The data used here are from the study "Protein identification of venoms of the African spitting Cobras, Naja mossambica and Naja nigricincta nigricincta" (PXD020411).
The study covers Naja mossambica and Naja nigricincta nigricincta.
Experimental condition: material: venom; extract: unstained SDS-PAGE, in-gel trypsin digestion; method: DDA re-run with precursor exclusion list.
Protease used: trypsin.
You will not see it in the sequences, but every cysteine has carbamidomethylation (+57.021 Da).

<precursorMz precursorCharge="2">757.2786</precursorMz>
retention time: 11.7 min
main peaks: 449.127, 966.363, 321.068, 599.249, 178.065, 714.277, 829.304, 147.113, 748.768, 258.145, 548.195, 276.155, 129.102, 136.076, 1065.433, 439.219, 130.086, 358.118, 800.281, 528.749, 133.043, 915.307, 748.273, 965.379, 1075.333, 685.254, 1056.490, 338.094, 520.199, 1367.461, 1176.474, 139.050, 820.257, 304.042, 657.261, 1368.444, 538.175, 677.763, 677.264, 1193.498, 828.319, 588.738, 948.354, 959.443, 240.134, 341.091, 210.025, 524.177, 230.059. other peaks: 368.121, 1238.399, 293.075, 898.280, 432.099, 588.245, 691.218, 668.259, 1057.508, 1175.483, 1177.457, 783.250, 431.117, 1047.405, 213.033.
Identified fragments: y1-H2O = 129.10; y1-NH3 = 130.09; a1 = 133.04; immonium Y = 136.08; y1 = 147.11; y2-H2O = 258.15; y2 = 276.16; a2 = 293.08; b2 = 321.07; int(HDN(+0.98)) = 368.12; b3-H2O = 431.12; b3-NH3 = 432.10; y3 = 439.22; b3 = 449.13; a4 = 520.20; b8(2+) = 538.18; b4 = 548.20; y9-H2O(2+) = 588.25; y9-NH3(2+) = 588.74; y4 = 599.25; a5 = 657.26; y10-H2O(2+) = 668.26; y10(2+) = 677.26; y10(2+)+i = 677.76; b5 = 685.25; y5 = 714.28; p-H2O(2+) = 748.27; p-NH3(2+) = 748.77; b6-NH3 = 783.25; b6 = 800.28; y6 = 829.30; b7-NH3 = 898.28; b7 = 915.31; y7-H2O = 948.35; y7 = 966.36; y8 = 1065.43; b8 = 1075.33; y9-H2O = 1175.48; y9-NH3 = 1176.47; y9 = 1193.50; b9 = 1238.40
Candidate: CCQVHDN(+0.98)CYEK [99%]
Calculated mass: 1512.5432 Da
Matched intensity: 76%
Backbone bonds with an ion: 10 of 10
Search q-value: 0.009
From protein: Basic phospholipase A2 CM-III (P00604)
Observed mass: 1512.543 Da